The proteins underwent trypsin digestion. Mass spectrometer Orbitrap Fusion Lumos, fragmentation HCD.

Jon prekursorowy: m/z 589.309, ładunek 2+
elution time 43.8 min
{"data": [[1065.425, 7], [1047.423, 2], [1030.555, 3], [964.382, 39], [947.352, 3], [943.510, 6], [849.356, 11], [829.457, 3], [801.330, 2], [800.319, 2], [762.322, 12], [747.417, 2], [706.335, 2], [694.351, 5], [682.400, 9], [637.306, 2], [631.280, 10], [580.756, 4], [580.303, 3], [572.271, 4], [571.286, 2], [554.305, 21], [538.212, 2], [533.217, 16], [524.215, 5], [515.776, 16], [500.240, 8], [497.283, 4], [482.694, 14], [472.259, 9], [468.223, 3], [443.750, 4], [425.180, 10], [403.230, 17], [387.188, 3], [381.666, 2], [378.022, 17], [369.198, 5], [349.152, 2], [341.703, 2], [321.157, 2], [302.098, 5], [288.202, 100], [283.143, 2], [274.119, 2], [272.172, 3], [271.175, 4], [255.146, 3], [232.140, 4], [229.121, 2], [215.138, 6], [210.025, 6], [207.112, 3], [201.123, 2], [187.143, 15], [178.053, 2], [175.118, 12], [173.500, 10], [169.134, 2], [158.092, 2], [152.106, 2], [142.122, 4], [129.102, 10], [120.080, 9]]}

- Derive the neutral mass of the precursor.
  From (m/z − 1.00728) × 2 we get 1176.603 Da.

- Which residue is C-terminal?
  R, that is, arginine.

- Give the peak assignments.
  175.12: y1 +R, 272.17: y2 +P, 497.28: y4 +PQ, 554.31: y5 +G, 682.40: y6 +K, 341.70: y6++, 443.75: y8++ +GF, 943.51: y9 +G, 472.26: y9++, 515.78: y10++ +S, 349.15: b4, 158.09: y1-NH3, 255.15: y2-NH3, 274.12: b3-H2O, 207.11: a2, 321.16: a4, 580.30: precursor-H2O++, 283.14: internal-GPQ, 120.08: imm. F

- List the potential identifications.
  FSGGFKGPQPR
Confidence: 0.99